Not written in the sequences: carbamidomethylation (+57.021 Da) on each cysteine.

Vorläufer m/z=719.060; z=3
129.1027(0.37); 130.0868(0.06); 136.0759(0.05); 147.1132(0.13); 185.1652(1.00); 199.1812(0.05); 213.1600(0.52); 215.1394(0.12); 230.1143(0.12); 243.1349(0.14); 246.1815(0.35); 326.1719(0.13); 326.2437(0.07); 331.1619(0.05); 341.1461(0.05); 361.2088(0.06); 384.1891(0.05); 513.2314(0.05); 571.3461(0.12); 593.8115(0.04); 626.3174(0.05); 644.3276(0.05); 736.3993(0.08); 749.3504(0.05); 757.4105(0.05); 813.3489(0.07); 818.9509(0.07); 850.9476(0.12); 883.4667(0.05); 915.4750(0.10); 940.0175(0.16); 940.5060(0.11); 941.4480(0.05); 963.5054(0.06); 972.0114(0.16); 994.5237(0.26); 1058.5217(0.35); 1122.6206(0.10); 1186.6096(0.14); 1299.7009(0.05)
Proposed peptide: VILETQTAIKPENM(ox)PLDVK
Confidence: 0.99
Chemical formula: C95H163N23O31S
Protein's organism: Clostridioides difficile
Observed mass: 2154.158 Da
Fragment ions: 129.1027: y1-H2O | 130.0868: y1-NH3 | 147.1132: y1 | 185.1652: a2 | 213.1600: b2 | 215.1394: int LE-CO | 230.1143: int TQ | 243.1349: int LE | 246.1815: y2 | 326.1719: int PLD | 326.2437: b3 | 331.1619: int TQT | 341.1461: int PEN | 361.2088: y3 | 571.3461: y5 | 593.8115: y10++ | 736.3993: y13++ | 818.9509: y15-CH4SO++ | 850.9476: y15++ | 883.4667: y16-CH4SO++ | 915.4750: y16++ | 940.0175: y17-CH4SO++ | 963.5054: y17-NH3++ | 972.0114: y17++ | 994.5237: y9-CH4SO | 1058.5217: y9 | 1122.6206: y10-CH4SO | 1186.6096: y10 | 1299.7009: y11

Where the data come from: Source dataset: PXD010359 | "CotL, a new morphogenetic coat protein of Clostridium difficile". The specimen is from Clostridioides difficile 630. Recorded for this sample: strain: 630; material: spores; extract: total spore proteins, urea 8 M. The sample was digested using trypsin. The instrument in this experiment was Q Exactive HF; ions were fragmented by HCD.